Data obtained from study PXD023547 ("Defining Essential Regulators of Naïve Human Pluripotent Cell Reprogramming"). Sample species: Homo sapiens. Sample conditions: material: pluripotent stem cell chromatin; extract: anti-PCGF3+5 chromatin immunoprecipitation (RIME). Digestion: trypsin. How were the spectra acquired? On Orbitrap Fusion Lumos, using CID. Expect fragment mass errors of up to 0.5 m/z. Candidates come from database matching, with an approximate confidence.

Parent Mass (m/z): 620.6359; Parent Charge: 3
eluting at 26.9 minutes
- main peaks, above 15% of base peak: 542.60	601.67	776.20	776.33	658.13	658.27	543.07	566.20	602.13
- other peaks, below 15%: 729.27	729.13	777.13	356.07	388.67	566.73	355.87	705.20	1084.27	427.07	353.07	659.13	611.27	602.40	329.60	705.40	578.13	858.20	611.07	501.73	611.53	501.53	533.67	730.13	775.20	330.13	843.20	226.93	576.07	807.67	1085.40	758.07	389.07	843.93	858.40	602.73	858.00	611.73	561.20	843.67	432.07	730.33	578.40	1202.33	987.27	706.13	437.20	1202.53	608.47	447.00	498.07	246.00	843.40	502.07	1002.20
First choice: [+304.2071]-AAEEAPEEAPEDAAR
Confidence in the match: confident
Modified residues: a TMTpro tag on the N-terminus; Monoisotopic mass: 1858.8869 Da; Precursor mass error: -0.6 ppm; Cleavages seen: 10 of 14; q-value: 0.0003; Protein match: Protein lin-28 homolog A (LIN28A, Q9H9Z2); Protein positions: 16-30; Residues whose order the peaks leave open: A1-E3, E11-A13
Ions assigned:
y6++: 329.60
y7-H2O++: 356.07
b5++: 388.67
b7++: 501.73
y10++: 542.60
y5: 561.20
b8++: 566.20
b3: 576.07
y11++: 578.13
b9++: 601.67
y6: 658.13
b4: 705.20
y7: 729.27
y7 isotope: 730.13
b5: 776.20
b13++: 807.67
b14++: 843.20
y8: 858.20
y9: 987.27
y10: 1084.27
y10 isotope: 1085.40